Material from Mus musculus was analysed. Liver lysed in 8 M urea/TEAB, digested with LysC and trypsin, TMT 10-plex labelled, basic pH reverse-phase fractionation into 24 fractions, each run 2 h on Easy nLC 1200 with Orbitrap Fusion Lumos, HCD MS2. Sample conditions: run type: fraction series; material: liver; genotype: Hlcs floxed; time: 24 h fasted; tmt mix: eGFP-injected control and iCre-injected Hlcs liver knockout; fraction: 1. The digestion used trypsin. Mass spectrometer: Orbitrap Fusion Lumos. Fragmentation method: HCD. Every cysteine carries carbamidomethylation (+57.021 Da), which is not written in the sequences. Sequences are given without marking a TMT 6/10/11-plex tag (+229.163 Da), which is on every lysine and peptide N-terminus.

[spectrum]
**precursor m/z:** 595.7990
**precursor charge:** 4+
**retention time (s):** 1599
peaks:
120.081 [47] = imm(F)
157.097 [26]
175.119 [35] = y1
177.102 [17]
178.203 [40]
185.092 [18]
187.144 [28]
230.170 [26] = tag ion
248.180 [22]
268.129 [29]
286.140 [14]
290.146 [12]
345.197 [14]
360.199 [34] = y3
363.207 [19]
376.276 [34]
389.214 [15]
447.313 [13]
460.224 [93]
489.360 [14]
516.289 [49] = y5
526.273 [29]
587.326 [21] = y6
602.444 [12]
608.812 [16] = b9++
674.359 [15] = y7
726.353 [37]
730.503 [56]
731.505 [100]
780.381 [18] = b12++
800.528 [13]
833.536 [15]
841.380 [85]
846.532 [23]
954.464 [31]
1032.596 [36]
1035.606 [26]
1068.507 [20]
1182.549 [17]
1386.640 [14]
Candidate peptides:
  LTGFHETSNIN(+0.98)DFSAGVANR	medium, 70%
  LTGFHETSN(+0.98)INDFSAGVANR	very low, 10%
  other	very low, 20%